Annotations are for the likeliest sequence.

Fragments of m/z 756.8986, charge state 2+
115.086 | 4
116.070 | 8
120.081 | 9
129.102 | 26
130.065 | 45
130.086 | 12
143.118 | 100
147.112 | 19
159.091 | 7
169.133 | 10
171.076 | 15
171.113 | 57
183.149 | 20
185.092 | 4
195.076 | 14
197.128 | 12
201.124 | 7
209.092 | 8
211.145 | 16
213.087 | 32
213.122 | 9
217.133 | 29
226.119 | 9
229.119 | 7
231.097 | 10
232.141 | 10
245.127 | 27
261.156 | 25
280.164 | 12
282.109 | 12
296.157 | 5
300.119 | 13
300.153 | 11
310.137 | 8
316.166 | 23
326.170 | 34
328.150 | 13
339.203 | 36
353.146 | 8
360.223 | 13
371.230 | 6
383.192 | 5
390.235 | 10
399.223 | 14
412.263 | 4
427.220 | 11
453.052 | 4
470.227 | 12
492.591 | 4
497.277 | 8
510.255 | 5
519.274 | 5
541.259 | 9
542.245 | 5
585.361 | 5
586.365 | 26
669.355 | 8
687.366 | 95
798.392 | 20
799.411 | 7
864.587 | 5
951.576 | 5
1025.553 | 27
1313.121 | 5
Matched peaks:
147.112  y1 +K
261.156  y2 +N
360.223  y3 +V
687.366  y6 +PTE
1025.553  y9 +PLQ
171.113  b2 +AV
300.153  b3 +E
129.102  y1-H2O
130.086  y1-NH3
669.355  y6-H2O
798.392  y7-NH3
383.192  b4-H2O
470.227  b5-H2O
143.118  a2
310.137  int. PTE-H2O
328.150  int. PTE
339.203  int. PLQ
399.223  int. TSPL
427.220  int. PTEV
541.259  int. PTEVN
Proposed peptides:
1. AVETSPLQPTEVNK: very high, 99%
PTMs: none; Theoretical neutral mass: 1511.7831 Da; Matched intensity: 50%; Species: Priestia megaterium; Residues the ladder does not order: A1-V2, T4-S5, P6-Q8, P9-E11

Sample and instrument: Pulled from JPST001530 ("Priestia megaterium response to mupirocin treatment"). This sample is of Priestia megaterium NBRC 15308 = ATCC 14581 origin. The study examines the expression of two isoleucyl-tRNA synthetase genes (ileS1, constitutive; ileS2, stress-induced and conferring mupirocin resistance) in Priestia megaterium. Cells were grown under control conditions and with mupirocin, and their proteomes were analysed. Experimental condition: strain: NBRC 15308 (ATCC 14581). Digest: trypsin. Spectrometer: Q Exactive.